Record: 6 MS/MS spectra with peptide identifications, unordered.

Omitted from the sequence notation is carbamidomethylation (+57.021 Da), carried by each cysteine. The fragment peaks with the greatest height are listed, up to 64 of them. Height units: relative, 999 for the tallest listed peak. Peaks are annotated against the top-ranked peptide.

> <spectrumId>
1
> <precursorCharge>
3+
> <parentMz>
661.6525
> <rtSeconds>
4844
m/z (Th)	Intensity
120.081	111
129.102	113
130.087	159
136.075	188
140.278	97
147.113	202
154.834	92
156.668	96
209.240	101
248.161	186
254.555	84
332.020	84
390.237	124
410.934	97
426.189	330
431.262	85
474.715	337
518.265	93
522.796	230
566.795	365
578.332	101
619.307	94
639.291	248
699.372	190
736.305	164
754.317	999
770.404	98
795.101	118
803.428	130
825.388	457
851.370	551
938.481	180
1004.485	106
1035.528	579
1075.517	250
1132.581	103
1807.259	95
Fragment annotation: 147.11 [y1+], 431.26 [y4+], 578.33 [y5+], 825.39 [y7+], 938.48 [y8+], 1035.53 [y9+], 518.27 [y9++], 1132.58 [y10+], 566.80 [y10++], 639.29 [b5+], 754.32 [b6+], 851.37 [b7+], 426.19 [b7++], 474.72 [b8++], 129.10 [y1-H2O+], 130.09 [y1-NH3+], 736.31 [b6-H2O+], 120.08 [F immonium], 136.08 [Y immonium]
Sequences that fit:
1. DFRYGDPPPICSFQGVK [99%]
Calculated mass: 1981.9356 Da

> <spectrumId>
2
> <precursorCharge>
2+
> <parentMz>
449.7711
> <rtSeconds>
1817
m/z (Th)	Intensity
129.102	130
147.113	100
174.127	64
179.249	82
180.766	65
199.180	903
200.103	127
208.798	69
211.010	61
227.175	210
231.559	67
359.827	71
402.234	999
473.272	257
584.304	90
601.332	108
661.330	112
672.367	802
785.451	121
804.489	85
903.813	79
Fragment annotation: 147.11 [y1+], 402.23 [y4+], 473.27 [y5+], 601.33 [y6+], 672.37 [y7+], 785.45 [y8+], 227.18 [b2+], 129.10 [y1-H2O+], 584.30 [y6-NH3+], 199.18 [a2+], 200.10 [internal AQ]
Sequences that fit:
1. IIAQAPGTK [99%]
Calculated mass: 897.5284 Da

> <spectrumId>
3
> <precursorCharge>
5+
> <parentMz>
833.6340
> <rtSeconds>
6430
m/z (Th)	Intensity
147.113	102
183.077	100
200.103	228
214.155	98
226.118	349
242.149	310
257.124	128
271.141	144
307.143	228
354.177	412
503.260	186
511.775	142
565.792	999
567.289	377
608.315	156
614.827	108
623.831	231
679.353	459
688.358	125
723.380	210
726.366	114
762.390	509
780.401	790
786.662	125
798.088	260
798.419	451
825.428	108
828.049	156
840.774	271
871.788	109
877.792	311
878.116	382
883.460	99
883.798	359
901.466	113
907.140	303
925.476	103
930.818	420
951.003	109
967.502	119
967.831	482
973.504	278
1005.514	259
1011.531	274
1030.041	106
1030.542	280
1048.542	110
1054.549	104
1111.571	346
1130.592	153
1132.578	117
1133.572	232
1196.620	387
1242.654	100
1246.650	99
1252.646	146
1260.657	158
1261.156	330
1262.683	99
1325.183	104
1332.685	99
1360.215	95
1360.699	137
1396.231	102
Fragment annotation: 147.11 [y1+], 307.14 [y2+], 565.79 [y9++], 901.47 [y15++], 1030.04 [y18++], 1111.57 [y19++], 1196.62 [y21++], 798.09 [y21+++], 1260.66 [y22++], 840.77 [y22+++], 883.46 [y23+++], 930.82 [y25+++], 973.50 [y26+++], 608.32 [b6+], 679.35 [b7+], 780.40 [b8+], 1005.51 [b10+], 503.26 [b10++], 1133.57 [b11+], 567.29 [b11++], 1246.65 [b12+], 623.83 [b12++], 723.38 [b14++], 1360.22 [b26++], 907.14 [b26+++], 762.39 [b8-H2O+], 614.83 [b12-H2O++], 200.10 [internal QA], 214.16 [internal QL-CO], 226.12 [internal PQ], 242.15 [internal QL], 257.12 [internal QQ], 271.14 [internal QAA], 354.18 [internal PQQ], 798.42 [y21+++ iso1], 1261.16 [y22++ iso1]
Sequences that fit:
1. SVNHGLATPQQLQAAQQGLYGVTTRVVTDWRPDGLVCK [90%]
Calculated mass: 4163.1334 Da

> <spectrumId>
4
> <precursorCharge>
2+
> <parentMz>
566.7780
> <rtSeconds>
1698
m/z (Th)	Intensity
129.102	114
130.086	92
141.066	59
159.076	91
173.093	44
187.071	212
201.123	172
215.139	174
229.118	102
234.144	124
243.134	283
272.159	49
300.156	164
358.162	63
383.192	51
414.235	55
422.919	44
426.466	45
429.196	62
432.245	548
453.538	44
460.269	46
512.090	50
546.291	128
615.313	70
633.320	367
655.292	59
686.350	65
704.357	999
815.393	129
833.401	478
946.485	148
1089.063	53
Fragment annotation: 234.14 [y2+], 432.25 [y4+], 546.29 [y5+], 633.32 [y6+], 704.36 [y7+], 833.40 [y8+], 946.49 [y9+], 187.07 [b2+], 300.16 [b3+], 429.20 [b4+], 129.10 [y1-H2O+], 130.09 [y1-NH3+], 414.24 [y4-H2O+], 615.31 [y6-H2O+], 686.35 [y7-H2O+], 815.39 [y8-H2O+], 159.08 [a2+], 272.16 [a3+], 201.12 [internal DL-CO], 215.14 [internal LE-CO], 229.12 [internal DL], 243.13 [internal LE], 358.16 [internal DLE]
Sequences that fit:
1. ADLEASNPTSK [99%]
Calculated mass: 1131.5408 Da

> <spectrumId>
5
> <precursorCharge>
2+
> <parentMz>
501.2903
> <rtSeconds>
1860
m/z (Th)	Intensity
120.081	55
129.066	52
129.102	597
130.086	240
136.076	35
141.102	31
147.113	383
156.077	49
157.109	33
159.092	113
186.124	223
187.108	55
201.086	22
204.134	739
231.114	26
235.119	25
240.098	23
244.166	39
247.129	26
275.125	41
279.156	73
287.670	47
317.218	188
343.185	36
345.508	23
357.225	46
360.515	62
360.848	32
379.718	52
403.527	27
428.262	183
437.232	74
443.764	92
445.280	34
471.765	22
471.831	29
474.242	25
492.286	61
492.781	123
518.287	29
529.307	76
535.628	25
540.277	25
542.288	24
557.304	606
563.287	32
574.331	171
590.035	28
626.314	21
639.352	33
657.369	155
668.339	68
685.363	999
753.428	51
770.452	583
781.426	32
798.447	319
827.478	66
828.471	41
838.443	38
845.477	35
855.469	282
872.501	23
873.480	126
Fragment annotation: 147.11 [y1+], 204.13 [y2+], 317.22 [y3+], 445.28 [y4+], 845.48 [y8+], 357.23 [b3+], 428.26 [b4+], 557.30 [b5+], 279.16 [b5++], 685.36 [b6+], 343.19 [b6++], 798.45 [b7+], 855.47 [b8+], 129.10 [y1-H2O+], 130.09 [y1-NH3+], 186.12 [y2-H2O+], 187.11 [y2-NH3+], 540.28 [b5-NH3+], 668.34 [b6-NH3+], 781.43 [b7-NH3+], 838.44 [b8-NH3+], 529.31 [a5+], 657.37 [a6+], 770.45 [a7+], 827.48 [a8+], 492.29 [prec-H2O++], 492.78 [prec-NH3++], 201.09 [internal AE]
Sequences that fit:
1. RSLAEQIGK [99%]
Calculated mass: 1000.5665 Da

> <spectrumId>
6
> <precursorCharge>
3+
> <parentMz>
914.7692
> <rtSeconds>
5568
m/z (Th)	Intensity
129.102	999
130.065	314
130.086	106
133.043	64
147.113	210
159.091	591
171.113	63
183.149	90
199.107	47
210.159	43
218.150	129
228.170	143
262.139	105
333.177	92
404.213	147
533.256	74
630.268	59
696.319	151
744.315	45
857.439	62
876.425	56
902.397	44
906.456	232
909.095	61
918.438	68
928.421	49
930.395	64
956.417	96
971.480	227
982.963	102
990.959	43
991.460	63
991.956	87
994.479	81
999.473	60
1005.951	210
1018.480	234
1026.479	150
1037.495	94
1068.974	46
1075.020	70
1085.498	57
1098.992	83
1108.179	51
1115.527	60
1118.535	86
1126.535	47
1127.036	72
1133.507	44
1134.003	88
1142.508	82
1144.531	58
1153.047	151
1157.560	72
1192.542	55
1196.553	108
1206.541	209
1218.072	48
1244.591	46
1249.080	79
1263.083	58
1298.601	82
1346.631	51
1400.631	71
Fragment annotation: 147.11 [y1+], 218.15 [y2+], 876.43 [y22+++], 956.42 [b16++], 1005.95 [b17++], 1098.99 [b18++], 1142.51 [b19++], 1206.54 [b20++], 1263.08 [b21++], 1298.60 [b22++], 129.10 [y1-H2O+], 130.09 [y1-NH3+], 1249.08 [y21-NH3++], 1133.51 [b19-H2O++], 1134.00 [b19-NH3++], 909.10 [prec-NH3+++], 133.04 [C(cam) immonium], 159.09 [W immonium]
Sequences that fit:
1. DLERAYEFAERCNEAGVWSQLAK [90%]
Calculated mass: 2741.2868 Da

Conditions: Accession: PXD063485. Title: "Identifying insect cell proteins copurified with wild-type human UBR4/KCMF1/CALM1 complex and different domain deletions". In terms of species, the sample is from Trichoplusia ni. The sample: strain: High Five cells; material: purified recombinant human UBR4/KCMF1/CALM1 complex with copurified insect proteins; extract: HisTrap affinity and size-exclusion purification. Proteolysis was carried out with trypsin. Data were collected with HCD fragmentation on Orbitrap Exploris 480.